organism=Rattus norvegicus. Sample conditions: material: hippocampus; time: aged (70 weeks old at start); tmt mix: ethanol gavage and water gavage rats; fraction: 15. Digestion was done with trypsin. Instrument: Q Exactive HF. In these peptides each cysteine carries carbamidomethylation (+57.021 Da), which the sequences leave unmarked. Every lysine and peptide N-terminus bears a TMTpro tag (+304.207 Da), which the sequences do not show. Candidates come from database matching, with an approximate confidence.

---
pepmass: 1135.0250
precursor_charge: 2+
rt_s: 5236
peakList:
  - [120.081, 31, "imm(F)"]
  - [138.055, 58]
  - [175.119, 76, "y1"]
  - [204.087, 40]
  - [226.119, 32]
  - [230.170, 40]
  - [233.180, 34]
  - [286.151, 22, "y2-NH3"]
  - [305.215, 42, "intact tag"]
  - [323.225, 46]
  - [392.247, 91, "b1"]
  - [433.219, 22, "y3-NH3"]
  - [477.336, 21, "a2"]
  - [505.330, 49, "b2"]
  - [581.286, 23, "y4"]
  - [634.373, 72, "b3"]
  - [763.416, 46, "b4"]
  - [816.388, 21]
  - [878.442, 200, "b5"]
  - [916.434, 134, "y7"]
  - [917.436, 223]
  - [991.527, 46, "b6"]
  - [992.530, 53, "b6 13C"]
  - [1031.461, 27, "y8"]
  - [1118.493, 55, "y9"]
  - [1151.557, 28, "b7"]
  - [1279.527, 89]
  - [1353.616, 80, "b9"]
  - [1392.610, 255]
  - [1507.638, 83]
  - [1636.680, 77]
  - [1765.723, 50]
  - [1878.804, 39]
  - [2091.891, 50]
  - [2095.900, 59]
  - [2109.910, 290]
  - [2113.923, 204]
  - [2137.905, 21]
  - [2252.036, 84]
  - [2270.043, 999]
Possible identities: {"SLEEDICSDTSFMFQR": 0.99}
Molecular formula: C90[13C]7H150N22[15N]2O34S2
Theoretical neutral mass: 2268.0363 Da
Share of listed intensity explained: 29%
Bonds covered: 11 of 15
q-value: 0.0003
Source protein: Annexin A4 (Anxa4, P55260)
Protein positions: 135-150
Stretches of unproven order: T10-F12, M13-Q15